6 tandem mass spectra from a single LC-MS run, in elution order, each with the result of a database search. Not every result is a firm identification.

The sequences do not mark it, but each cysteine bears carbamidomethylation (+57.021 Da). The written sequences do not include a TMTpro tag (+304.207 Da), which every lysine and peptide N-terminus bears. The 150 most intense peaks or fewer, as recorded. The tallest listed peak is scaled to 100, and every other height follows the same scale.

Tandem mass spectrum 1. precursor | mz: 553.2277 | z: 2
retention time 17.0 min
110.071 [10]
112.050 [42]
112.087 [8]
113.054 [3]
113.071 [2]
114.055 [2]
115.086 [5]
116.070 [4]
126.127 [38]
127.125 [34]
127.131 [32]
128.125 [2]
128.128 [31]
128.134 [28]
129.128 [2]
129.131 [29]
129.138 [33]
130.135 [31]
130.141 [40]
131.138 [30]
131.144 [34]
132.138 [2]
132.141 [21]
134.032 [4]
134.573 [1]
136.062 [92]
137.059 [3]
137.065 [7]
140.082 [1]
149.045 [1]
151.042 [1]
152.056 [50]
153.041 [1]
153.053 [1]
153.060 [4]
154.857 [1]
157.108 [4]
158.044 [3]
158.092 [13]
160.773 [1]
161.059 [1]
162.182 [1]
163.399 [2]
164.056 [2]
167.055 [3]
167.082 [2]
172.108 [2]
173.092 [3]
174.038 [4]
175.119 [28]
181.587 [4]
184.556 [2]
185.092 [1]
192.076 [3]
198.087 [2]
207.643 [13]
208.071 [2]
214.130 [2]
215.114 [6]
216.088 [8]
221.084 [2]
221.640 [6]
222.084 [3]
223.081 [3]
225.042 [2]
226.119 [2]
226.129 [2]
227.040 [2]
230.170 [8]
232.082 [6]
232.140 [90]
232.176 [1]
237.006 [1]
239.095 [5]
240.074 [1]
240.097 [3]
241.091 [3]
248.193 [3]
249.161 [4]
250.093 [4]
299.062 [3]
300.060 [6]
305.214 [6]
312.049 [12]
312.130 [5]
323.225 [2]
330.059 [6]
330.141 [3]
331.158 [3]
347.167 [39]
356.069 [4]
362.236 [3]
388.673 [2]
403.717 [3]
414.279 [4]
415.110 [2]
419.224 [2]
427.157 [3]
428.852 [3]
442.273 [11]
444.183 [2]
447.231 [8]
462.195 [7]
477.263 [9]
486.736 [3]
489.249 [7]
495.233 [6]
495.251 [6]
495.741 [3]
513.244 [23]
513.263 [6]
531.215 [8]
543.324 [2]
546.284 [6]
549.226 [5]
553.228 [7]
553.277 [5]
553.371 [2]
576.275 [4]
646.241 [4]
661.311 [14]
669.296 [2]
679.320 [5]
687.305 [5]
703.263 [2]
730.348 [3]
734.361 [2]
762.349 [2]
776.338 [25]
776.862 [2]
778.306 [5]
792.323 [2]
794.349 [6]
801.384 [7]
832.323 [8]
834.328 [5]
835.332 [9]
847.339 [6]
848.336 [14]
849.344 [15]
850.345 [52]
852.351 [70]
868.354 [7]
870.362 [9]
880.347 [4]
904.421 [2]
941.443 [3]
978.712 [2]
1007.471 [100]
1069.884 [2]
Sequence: GDS[+79.9663]DDGR (prob. 0.95)
What each peak is: 175.119 y1 +R, 232.140 y2 +G, 347.167 y3 +D, 462.195 y4 +D, 362.236 b1 +G, 477.263 b2 +D, 157.108 y1-H2O, 158.092 y1-NH3, 214.130 y2-H2O, 215.114 y2-NH3, 330.141 y3-NH3, 444.183 y4-H2O, 531.215 y5-H3PO4, 646.241 y6-H3PO4, 546.284 b3-H3PO4, 661.311 b4-H3PO4, 776.338 b5-H3PO4, 553.228 prec(2+), 112.087 Imm-R-NH3, 305.214 intact tag, 126.127 reporter ion, 127.125 reporter ion, 127.131 reporter ion, 128.125 reporter ion, 128.128 reporter ion, 128.134 reporter ion, 129.128 reporter ion, 129.131 reporter ion, 129.138 reporter ion, 130.135 reporter ion, 130.141 reporter ion, 131.138 reporter ion, 131.144 reporter ion, 132.138 reporter ion, 132.141 reporter ion

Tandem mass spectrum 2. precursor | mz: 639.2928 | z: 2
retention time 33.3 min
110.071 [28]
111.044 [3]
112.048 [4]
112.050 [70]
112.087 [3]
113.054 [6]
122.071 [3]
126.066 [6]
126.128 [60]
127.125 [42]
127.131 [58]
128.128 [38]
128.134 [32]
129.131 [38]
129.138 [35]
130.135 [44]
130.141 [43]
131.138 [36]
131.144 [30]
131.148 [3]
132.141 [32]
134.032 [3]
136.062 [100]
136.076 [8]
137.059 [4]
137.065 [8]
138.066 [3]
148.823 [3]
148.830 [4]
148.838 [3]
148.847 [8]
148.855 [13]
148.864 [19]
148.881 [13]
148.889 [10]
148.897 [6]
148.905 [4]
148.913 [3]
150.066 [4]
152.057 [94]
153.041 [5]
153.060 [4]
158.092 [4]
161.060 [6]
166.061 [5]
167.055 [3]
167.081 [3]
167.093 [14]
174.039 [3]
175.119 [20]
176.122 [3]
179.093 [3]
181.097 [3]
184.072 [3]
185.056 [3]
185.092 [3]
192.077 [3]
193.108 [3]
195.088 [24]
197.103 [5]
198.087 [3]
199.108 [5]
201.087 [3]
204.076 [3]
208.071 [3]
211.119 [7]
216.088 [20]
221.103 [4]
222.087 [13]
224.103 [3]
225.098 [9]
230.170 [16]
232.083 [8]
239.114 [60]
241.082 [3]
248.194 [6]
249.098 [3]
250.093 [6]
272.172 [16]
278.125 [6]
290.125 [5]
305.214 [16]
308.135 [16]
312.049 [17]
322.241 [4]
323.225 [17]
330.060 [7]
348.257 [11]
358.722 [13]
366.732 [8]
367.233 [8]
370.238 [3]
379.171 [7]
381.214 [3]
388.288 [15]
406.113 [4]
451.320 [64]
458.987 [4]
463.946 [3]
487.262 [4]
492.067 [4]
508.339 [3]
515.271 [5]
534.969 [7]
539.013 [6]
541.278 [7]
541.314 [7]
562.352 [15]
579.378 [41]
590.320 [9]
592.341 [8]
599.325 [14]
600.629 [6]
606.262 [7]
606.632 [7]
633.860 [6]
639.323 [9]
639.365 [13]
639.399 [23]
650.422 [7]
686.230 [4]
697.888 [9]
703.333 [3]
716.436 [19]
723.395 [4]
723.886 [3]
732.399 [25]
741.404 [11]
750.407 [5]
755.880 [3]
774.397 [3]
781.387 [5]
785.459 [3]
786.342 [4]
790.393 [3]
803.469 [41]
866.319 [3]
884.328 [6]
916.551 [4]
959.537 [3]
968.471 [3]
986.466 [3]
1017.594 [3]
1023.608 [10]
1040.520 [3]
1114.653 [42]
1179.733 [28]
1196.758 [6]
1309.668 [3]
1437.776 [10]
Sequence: unidentified

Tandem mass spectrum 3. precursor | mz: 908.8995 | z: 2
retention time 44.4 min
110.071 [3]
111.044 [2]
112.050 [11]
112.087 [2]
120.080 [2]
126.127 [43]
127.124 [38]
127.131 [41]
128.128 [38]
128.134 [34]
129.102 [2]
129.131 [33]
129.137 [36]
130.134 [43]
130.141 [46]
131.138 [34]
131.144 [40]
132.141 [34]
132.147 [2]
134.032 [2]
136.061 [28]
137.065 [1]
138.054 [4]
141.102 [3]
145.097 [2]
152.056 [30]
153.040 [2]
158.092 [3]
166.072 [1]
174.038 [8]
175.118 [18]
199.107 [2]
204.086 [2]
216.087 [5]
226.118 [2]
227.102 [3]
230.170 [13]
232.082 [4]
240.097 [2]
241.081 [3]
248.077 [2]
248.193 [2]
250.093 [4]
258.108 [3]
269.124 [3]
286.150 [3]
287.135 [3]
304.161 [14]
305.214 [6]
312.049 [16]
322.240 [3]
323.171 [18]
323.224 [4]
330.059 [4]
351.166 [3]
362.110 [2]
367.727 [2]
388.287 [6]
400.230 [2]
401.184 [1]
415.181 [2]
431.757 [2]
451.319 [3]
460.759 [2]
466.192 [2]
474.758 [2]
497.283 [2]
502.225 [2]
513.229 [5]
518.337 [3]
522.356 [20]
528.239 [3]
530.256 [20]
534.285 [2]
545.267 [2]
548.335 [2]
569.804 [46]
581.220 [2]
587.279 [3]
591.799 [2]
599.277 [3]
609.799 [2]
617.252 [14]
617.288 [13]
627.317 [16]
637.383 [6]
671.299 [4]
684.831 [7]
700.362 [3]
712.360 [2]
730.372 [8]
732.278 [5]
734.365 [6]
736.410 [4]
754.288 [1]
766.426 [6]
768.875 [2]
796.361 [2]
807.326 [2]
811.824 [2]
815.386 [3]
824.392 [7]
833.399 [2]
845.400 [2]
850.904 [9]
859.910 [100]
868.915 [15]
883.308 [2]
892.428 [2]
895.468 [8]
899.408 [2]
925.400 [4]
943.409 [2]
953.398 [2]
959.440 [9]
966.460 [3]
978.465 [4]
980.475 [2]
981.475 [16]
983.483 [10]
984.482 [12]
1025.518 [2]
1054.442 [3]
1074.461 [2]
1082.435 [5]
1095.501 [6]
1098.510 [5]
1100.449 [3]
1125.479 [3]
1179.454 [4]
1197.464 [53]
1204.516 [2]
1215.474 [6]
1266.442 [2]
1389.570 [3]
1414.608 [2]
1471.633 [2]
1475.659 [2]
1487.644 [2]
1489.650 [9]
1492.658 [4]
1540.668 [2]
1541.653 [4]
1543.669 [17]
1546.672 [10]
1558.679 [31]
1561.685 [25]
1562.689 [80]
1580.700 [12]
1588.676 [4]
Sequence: no reliable match

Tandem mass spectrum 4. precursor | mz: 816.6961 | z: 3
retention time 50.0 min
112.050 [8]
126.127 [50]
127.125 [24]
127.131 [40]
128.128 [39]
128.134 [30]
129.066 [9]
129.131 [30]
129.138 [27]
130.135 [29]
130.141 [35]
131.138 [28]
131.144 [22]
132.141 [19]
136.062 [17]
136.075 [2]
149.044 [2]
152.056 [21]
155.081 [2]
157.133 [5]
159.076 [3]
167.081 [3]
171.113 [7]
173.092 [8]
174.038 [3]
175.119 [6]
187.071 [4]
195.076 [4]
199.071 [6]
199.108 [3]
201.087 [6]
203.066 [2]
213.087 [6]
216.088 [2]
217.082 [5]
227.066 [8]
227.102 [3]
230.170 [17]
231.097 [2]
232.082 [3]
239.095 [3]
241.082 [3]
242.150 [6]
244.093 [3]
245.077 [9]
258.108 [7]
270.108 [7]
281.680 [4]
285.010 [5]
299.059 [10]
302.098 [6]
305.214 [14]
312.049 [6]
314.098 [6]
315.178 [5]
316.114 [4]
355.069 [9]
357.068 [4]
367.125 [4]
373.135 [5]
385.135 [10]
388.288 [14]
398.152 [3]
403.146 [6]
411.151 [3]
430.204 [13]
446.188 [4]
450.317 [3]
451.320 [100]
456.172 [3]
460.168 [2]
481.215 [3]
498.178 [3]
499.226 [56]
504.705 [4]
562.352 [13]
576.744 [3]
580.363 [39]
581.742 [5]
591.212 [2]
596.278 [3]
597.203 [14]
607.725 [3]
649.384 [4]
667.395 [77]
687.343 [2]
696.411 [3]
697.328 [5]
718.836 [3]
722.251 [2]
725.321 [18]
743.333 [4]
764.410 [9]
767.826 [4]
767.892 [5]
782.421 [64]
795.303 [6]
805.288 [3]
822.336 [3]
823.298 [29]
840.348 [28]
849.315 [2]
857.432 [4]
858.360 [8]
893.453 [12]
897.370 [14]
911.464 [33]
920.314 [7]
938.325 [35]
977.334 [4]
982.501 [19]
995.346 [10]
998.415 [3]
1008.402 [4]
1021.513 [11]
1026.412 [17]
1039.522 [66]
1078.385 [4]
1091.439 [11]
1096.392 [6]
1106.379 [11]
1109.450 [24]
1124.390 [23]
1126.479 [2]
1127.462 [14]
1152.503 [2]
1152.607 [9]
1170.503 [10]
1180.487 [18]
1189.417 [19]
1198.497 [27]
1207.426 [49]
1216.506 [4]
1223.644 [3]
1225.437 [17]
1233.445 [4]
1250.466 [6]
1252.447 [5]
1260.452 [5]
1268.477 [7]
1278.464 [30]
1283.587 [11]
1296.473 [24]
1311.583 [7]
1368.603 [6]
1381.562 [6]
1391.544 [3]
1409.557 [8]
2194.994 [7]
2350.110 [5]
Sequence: unassigned

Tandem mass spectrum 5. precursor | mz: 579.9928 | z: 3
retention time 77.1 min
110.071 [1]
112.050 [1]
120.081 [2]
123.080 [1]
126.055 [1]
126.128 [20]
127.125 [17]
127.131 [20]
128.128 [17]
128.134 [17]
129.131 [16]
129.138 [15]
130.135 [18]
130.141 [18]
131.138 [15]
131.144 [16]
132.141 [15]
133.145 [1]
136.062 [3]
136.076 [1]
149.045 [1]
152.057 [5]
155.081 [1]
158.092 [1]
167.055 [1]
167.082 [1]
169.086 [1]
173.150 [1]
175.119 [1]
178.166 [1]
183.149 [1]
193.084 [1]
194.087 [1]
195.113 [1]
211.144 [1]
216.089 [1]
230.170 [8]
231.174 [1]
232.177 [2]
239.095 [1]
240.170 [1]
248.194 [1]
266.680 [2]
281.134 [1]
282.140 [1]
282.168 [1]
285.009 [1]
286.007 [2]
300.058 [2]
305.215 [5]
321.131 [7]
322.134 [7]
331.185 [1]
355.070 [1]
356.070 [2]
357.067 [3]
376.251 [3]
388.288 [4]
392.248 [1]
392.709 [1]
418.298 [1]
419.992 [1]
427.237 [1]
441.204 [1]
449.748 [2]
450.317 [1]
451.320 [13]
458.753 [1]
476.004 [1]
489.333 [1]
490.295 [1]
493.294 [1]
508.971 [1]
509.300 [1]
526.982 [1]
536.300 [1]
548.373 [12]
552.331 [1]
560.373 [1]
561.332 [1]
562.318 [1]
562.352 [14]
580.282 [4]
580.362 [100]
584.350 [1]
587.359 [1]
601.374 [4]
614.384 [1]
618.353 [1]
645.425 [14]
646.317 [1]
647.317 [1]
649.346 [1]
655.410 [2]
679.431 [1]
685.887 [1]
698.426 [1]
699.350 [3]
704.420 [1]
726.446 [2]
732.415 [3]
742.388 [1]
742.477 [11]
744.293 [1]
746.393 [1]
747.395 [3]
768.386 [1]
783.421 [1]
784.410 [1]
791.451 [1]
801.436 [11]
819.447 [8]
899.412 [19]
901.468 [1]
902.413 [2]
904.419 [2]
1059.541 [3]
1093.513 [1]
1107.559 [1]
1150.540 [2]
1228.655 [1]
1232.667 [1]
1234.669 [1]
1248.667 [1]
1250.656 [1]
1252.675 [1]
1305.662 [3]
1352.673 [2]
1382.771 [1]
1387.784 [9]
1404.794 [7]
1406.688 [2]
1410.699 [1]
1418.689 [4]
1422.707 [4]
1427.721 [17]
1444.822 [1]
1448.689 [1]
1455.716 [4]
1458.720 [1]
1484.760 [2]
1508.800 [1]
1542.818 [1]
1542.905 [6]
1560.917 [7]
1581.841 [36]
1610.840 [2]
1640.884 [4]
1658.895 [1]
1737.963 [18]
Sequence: none found

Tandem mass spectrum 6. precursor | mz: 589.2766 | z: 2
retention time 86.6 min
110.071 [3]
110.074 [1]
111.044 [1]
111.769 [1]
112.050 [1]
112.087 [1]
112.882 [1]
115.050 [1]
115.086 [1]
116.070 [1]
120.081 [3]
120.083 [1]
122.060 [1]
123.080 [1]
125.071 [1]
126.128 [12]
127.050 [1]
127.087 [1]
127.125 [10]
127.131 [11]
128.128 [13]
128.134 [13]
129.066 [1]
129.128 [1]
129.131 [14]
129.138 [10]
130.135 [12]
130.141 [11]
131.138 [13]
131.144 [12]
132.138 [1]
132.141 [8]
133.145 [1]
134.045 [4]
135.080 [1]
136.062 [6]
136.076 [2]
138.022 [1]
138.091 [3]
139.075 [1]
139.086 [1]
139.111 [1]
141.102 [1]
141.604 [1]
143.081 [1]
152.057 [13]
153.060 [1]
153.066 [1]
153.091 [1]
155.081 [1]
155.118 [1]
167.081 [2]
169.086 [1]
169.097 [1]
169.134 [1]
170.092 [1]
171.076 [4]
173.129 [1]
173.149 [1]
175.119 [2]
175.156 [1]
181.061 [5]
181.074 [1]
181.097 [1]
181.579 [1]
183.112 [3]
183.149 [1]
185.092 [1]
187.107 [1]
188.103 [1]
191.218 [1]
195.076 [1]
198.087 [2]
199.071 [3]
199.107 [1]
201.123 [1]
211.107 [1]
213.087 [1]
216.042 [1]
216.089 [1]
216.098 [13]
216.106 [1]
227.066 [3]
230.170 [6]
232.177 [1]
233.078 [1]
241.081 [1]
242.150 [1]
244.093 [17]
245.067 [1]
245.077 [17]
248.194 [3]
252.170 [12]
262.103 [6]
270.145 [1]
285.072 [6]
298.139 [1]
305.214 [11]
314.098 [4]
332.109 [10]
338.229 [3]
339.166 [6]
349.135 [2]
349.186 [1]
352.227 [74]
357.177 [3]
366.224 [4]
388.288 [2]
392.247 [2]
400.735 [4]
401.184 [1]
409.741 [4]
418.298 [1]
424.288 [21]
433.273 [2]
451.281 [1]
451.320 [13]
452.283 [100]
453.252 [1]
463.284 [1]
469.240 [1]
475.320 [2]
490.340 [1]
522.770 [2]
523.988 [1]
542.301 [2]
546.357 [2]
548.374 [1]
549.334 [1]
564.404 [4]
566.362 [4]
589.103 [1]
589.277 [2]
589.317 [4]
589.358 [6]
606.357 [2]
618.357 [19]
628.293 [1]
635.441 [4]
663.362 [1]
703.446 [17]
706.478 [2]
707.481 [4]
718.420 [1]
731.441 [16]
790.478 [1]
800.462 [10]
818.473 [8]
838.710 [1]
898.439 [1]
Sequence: FPS[+79.9663]ISQD (prob. 0.75)
What each peak is: 262.103 y2 +QD, 349.135 y3 +S, 452.283 b1 +F, 549.334 b2 +P, 244.093 y2-H2O, 245.077 y2-NH3, 332.109 y3-NH3, 628.293 y6-H3PO4, 618.357 b3-H3PO4, 731.441 b4-H3PO4, 818.473 b5-H3PO4, 898.439 b5-H2O, 424.288 a1, 589.277 prec(2+), 173.129 int(IS-CO), 183.112 int(IS-H2O), 188.103 int(SQ-CO), 198.087 int(SQ-H2O), 201.123 int(IS), 216.098 int(SQ), 120.081 Imm-F, 305.214 intact tag, 126.128 reporter ion, 127.125 reporter ion, 127.131 reporter ion, 128.128 reporter ion, 128.134 reporter ion, 129.128 reporter ion, 129.131 reporter ion, 129.138 reporter ion, 130.135 reporter ion, 130.141 reporter ion, 131.138 reporter ion, 131.144 reporter ion, 132.138 reporter ion, 132.141 reporter ion, 133.145 reporter ion

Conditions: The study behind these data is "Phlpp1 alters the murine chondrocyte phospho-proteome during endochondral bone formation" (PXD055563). The sample under study is from Mus musculus. Conditions of this sample: material: chondrocytes; extract: phosphopeptide enriched (Fe-NTA); fraction: 06. The enzyme used for digestion was trypsin. Instrument | Orbitrap Fusion Lumos.